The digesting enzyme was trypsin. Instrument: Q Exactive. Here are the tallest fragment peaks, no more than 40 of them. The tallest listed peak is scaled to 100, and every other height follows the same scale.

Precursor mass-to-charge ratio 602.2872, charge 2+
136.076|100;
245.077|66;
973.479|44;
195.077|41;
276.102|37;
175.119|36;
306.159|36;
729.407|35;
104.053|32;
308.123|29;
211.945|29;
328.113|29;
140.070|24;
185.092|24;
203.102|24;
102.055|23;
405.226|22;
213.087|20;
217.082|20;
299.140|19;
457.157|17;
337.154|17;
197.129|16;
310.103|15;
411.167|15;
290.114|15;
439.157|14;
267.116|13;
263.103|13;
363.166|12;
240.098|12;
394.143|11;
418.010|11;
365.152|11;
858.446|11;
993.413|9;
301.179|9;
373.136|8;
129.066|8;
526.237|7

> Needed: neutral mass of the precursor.
Neutral mass: 1202.560 Da; formula: (m/z − 1.00728) × 2.

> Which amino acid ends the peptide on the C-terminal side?
Arginine, written R.

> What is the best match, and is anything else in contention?
ETDEQPVVMR
Reliability: 99%

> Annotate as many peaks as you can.
175.12 -> y1; 306.16 -> y2; 405.23 -> y3; 301.18 -> y5^2; 729.41 -> y6; 858.45 -> y7; 973.48 -> y8; 213.09 -> b2-H2O; 328.11 -> b3-H2O; 457.16 -> b4-H2O; 102.06 -> a1; 203.10 -> a2; 373.14 -> internal-DEQ; 104.05 -> M immonium

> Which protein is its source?
Glutamine--fructose-6-phosphate aminotransferase [isomerizing] (glmS, P0CI73), residues 255 to 264.

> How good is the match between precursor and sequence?
The theoretical m/z is 602.2873, which gives an error of -0.2 ppm.

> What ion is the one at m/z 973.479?
The ion at m/z 973.479 is y8, corresponding to the last 8 residues (DEQPVVMR), charge 1+.

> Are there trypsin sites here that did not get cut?
Missed cleavages: none.